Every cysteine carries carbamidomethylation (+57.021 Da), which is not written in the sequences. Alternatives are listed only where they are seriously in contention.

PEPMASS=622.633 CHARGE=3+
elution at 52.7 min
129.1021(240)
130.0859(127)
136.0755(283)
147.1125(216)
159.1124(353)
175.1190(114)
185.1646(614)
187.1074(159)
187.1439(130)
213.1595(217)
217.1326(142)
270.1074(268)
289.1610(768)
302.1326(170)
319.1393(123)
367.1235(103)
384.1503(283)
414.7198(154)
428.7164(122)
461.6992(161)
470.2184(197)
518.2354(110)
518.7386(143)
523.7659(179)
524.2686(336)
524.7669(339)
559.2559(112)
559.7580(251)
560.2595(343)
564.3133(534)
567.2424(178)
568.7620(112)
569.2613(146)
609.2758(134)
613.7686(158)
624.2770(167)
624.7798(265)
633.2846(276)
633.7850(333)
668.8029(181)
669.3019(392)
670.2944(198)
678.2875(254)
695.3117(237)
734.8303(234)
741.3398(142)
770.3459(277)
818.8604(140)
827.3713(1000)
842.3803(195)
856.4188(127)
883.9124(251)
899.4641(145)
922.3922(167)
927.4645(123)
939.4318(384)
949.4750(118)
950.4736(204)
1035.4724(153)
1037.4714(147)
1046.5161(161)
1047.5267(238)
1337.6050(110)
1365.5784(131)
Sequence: VLNAIEGHAPFQYDNR, carrying a sodium ion in place of a proton (+21.982 Da) at an undetermined site
Reliability: fairly high, 90%
Interpreted peaks:
ion	m/z
y14²⁺	827.3713
y2	289.1610
a2	185.1646
y7	939.4318
imm(Y)	136.0755
y13²⁺	770.3459
y11²⁺	678.2875
y15²⁺	883.9124
y5	695.3117
y12²⁺	734.8303
b2	213.1595
y7²⁺	470.2184
y6	842.3803
y7-NH3²⁺	461.6992
a9	899.4641
y14-NH3²⁺	818.8604
b8	856.4188
b9	927.4645
b8²⁺	428.7164
y1	175.1190

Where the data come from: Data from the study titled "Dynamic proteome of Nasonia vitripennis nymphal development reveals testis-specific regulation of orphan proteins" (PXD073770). Species: Nasonia vitripennis. Peptides were generated by digestion with trypsin. Mass spectrometer: Q Exactive HF.